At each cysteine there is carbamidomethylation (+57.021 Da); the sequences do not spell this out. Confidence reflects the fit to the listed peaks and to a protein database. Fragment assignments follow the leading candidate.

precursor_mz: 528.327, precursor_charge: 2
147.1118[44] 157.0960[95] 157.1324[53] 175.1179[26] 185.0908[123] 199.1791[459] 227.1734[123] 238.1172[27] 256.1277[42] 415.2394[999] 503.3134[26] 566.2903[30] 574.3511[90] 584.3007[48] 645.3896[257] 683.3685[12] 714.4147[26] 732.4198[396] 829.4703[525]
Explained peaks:
147.1118	y1
503.3134	y5
574.3511	y6
645.3896	y7
732.4198	y8
829.4703	y9
415.2394	y9 2+
227.1734	b2
714.4147	y8-H2O
199.1791	a2
157.0960	PS-CO internal
185.0908	PS internal
238.1172	PSA-H2O internal
256.1277	PSA internal
Best candidate: LLPSAAGSLVK
Probability correct: 99%
Formula: C48H86N12O14 | Monoisotopic mass: 1054.6386 Da | Share of listed intensity explained: 95% | Bonds covered: 6 of 10 | Order taken from the database: G7-V10

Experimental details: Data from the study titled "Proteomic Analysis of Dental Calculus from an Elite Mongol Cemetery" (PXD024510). Shotgun palaeoproteomics of ancient human dental calculus from Mongol-era elite individuals in permafrost burials was used to detect dietary proteins, especially milk proteins from yak, horse, cattle and sheep/goat. Calculus from 11 adult individuals was analysed, one run per individual, with no experimental groups. Experimental condition: organism: Homo sapiens; material: dental calculus (archaeological); extract: SP3 protein extraction, trypsin digest. Digested with trypsin.